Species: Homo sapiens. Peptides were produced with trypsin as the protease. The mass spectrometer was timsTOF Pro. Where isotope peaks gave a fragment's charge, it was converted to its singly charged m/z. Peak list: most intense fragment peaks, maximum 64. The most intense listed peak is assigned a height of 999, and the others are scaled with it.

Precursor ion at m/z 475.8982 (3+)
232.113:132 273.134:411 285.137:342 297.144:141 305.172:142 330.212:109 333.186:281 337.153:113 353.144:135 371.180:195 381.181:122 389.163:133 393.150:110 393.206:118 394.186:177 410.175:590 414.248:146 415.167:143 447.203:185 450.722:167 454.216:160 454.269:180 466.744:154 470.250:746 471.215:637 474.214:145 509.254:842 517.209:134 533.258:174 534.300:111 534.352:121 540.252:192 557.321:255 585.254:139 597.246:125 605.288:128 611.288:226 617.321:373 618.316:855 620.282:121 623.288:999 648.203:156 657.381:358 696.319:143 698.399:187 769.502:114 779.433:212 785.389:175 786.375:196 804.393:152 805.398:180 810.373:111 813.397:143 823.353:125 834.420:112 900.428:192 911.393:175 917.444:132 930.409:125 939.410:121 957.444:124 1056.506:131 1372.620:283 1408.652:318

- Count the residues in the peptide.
  Number of residues: 11.

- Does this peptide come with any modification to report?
  No modifications to list.

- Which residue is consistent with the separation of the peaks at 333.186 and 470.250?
  Gap 137.064: histidine (H), residue mass 137.059.

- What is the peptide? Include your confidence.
  HSQGVNWFHWK - confident, 99%

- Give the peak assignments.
  y2: 333.186
b4-17: 393.150
b4: 410.175
y3: 470.250
int(WFH): 471.215
b5: 509.254
int(NWFH): 585.254
b6-18: 605.288
y4: 617.321
b6: 623.288
y5-17: 786.375
y6-17: 900.428
y6: 917.444
b8-17: 939.410
y8-17: 1056.506

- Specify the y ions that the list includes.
  y2, y3, y4 and y6.

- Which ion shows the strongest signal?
  The annotation at m/z 623.288 is b6, which stands for the first 6 residues (HSQGVN), charge 1+.

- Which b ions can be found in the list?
  b4, b5 and b6.